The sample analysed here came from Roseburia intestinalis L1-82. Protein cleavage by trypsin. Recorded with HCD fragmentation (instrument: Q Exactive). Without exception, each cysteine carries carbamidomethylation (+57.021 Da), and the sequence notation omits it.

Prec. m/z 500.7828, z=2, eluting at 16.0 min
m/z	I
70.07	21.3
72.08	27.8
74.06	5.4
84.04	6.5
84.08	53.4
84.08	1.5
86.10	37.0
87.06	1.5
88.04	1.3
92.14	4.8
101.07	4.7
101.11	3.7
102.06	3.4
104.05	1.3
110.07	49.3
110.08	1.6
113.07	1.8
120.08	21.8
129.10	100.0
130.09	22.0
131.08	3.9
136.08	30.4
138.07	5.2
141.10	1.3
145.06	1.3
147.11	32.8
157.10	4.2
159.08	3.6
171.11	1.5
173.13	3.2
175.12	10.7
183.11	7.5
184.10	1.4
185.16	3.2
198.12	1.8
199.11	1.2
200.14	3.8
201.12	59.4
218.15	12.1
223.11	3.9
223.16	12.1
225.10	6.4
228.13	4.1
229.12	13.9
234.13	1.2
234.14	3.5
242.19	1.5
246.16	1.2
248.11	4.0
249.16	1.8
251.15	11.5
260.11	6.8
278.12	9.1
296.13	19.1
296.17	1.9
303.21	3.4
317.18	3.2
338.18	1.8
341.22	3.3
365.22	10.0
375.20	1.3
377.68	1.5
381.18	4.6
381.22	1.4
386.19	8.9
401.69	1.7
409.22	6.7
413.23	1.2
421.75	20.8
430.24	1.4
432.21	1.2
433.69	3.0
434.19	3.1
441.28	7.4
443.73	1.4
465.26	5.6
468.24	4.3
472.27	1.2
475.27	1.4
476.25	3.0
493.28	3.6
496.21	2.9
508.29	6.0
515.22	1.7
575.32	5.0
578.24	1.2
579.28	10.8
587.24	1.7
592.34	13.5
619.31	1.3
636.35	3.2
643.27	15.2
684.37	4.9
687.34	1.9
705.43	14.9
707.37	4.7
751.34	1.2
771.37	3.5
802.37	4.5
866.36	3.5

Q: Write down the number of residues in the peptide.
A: The peptide is 9 residues long.

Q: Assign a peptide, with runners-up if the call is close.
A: ASHLVQFAK (very strong)

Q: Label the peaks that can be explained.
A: 72.08 imm V; 84.04 imm Q-NH3; 84.08 imm K-NH3; 86.10 imm L/I; 101.07 imm Q; 101.11 imm K; 110.07 imm H; 120.08 imm F; 129.10 y1-H2O; 130.09 y1-NH3; 131.08 a2; 147.11 y1; 159.08 b2; 200.14 y2-H2O; 201.12 y2-NH3; 218.15 y2; 223.16 int(HL-CO); 225.10 int(SH); 228.13 int(VQ); 251.15 int(HL); 278.12 b3-H2O; 296.13 b3; 338.18 int(SHL); 341.22 int(LVQ); 365.22 y3; 375.20 int(VQF); 381.22 a4; 409.22 b4; 413.23 y7-NH3²⁺; 421.75 y7²⁺; 465.26 y8²⁺; 475.27 y4-H2O; 476.25 y4-NH3; 493.28 y4; 508.29 b5; 575.32 y5-NH3; 592.34 y5; 636.35 b6; 705.43 y6
Probably mixed in: DLKFDM[Oxidation]SK/2 at m/z 500.24, with 229.12 b2; 234.14 y2; 381.18 y3; 496.21 y4; 619.31 b5; 643.27 y5; 771.37 y6